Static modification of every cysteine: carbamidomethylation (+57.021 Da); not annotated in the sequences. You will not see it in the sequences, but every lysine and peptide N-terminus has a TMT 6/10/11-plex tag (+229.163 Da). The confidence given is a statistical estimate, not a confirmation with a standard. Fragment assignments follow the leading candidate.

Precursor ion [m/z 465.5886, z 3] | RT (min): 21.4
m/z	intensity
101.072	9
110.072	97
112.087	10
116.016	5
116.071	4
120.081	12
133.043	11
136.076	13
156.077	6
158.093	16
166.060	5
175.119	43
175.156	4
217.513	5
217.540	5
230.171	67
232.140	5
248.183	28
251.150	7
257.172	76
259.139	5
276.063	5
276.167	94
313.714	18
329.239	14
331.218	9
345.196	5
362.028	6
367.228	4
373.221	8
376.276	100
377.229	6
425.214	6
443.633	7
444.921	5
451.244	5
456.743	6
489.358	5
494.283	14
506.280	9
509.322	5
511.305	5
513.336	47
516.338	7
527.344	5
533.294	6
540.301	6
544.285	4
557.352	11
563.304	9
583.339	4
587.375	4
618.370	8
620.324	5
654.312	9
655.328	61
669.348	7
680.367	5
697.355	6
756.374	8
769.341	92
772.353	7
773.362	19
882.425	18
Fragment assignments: 376.276 -> y1 +K, 513.336 -> y2 +H, 257.172 -> y2^2, 313.714 -> y3^2 +L, 451.244 -> y5^2 +CD, 331.218 -> b1 +T, 494.283 -> b2 +Y, 654.312 -> b3 +C, 769.341 -> b4 +D, 882.425 -> b5 +L, 251.150 -> int LH, 276.063 -> int CD, 110.072 -> immonium H, 133.043 -> immonium C(cam), 136.076 -> immonium Y, 230.171 -> cleaved tag
ID: TYCDLHK
Certainty: 99%
Could also be: none
Modified residues: only the fixed ones
Theoretical neutral mass: 1393.7430 Da
Precursor mass error: +0.7 ppm
Backbone bonds with an ion: 6 of 6
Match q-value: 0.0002

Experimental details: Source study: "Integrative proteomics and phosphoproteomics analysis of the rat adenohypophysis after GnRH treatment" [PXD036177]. The sample was sourced from Rattus norvegicus. Experimental condition: material: adenohypophysis; multiplexed conditions: negative control and GnRH (gonadorelin) treated. Protein digestion was performed with trypsin. Fragmentation was carried out by HCD, with Q Exactive HF as the instrument.